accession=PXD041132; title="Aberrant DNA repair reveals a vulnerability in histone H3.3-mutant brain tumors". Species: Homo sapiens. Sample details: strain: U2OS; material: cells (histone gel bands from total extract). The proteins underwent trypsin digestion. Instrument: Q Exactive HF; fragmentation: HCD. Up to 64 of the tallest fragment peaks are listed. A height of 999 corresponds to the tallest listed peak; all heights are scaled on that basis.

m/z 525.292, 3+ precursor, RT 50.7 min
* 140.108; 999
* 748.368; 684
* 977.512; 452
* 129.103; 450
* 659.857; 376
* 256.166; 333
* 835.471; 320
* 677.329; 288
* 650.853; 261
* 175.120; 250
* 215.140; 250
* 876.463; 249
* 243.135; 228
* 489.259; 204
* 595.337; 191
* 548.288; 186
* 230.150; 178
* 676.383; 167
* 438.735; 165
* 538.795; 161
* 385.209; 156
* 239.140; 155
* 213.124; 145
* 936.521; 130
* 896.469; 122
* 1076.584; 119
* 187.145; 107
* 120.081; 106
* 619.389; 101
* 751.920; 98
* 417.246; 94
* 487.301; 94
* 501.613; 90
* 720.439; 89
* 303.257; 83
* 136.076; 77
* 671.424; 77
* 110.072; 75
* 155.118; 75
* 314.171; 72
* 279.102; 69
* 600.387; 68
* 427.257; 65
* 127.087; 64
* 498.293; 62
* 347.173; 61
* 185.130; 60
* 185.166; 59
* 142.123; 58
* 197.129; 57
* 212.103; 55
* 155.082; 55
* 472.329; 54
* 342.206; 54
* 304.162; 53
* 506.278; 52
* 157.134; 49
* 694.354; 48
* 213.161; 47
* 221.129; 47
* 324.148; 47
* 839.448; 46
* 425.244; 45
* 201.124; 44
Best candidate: AK(+56.03)ELVTKAEMLER (confidence 90%)
Share of listed intensity explained: 58%
Cleavages seen: 12 of 12
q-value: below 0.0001
Protein match: Melanoma-associated antigen 4 (MAGEA4, P43358)
Position in protein: 127-139
Neutral mass: 1572.854 Da
Stretches of unproven order: none
Peak identities:
175.12,y1
185.17,internal-LV-CO
201.12,internal-VT
213.16,internal-LV
215.14,internal-EL-CO
230.15,internal-TK
239.14,b2-NH3
243.14,internal-EL
256.17,b2
304.16,y2
314.17,internal-K(+56.03)E
342.21,internal-ELV
385.21,b3
417.25,y3
427.26,internal-K(+56.03)EL
438.74,y7 2+
489.26,y8 2+
498.29,b4
501.61,y12 3+
538.80,y9 2+
548.29,y4
595.34,y10 2+
650.85,y11-H2O 2+
659.86,y11 2+
677.33,y5
748.37,y6
751.92,y12 2+
876.46,y7
977.51,y8
1076.58,y9